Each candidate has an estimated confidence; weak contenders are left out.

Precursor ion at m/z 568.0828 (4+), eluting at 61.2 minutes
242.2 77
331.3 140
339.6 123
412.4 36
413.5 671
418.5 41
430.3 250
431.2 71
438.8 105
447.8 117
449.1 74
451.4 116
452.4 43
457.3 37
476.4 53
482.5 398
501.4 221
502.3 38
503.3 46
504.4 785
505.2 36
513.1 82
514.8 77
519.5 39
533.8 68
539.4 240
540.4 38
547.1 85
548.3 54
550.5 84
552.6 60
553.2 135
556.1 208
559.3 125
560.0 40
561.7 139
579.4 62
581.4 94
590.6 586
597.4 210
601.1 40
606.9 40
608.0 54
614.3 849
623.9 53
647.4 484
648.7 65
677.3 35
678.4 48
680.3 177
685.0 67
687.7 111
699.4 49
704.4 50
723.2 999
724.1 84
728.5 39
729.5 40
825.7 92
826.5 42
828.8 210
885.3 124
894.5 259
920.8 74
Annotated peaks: 331.3: y3, 413.5: y9++, 430.3: y4, 431.2: y4 isotope, 482.5: b11+++, 501.4: y5, 590.6: y13++, 597.4: y6-NH3, 614.3: y6, 647.4: b17+++, 680.3: b18+++, 687.7: b10++, 723.2: b11++, 728.5: y8, 825.7: y9, 826.5: y9 isotope, 828.8: b14++, 885.3: b15++, 920.8: b16++
Best match: DSDK[+304.2071]RPSLGLAPGGLAVVGR
Confidence in the match: confident
Also possible: n/a
Elemental formula: C92[13C]7H170N28[15N]2O30; Calculated monoisotopic mass: 2268.2875 Da; Precursor error: +6.4 ppm; Taxon: Homo sapiens; Measured neutral mass: 2268.302 Da

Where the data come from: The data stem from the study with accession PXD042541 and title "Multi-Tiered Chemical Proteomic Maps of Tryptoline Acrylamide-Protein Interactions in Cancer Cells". Organism of origin: Homo sapiens. Sample details: strain: Ramos; material: cells. Digestion enzyme: trypsin. Fragmentation method: CID. MS2 resolution: low (0.5 m/z tolerance).